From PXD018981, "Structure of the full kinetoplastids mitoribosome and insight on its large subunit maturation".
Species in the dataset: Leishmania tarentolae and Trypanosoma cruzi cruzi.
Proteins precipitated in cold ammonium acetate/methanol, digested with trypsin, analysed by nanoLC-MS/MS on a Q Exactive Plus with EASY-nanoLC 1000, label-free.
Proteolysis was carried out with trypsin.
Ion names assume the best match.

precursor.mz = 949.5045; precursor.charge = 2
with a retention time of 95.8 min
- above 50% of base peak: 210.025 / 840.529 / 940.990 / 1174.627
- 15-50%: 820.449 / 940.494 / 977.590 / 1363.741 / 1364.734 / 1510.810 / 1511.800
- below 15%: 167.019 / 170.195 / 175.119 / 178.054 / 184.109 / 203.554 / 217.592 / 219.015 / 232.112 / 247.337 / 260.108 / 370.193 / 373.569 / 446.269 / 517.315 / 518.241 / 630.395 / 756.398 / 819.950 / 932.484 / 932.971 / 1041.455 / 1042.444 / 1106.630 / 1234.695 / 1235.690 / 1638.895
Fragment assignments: 175.12 [y1+], 232.11 [a2+], 260.11 [b2+], 370.19 [b3-H2O+], 446.27 [y4+], 517.32 [y5+], 518.24 [b4-NH3+], 630.40 [y6+], 819.95 [y14++], 820.45 [y14++ isotope], 840.53 [y8+], 940.49 [parent-H2O++], 940.99 [parent-NH3++], 977.59 [y9+], 1041.46 [b8-NH3+], 1106.63 [y10+], 1234.70 [y11+], 1235.69 [y11+ isotope], 1363.74 [y12+], 1364.73 [y12+ isotope], 1510.81 [y13+], 1638.90 [y14+]
Hits:
  QMKFEQEHPLLASALR [99%]
Molecular formula: C84H136N24O24S; Monoisotopic mass: 1896.9880 Da; Mass error: +3.4 ppm; Bond coverage: 11 of 15; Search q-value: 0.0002; Residues whose order the peaks leave open: Q1-M2, P9-L10, S13-L15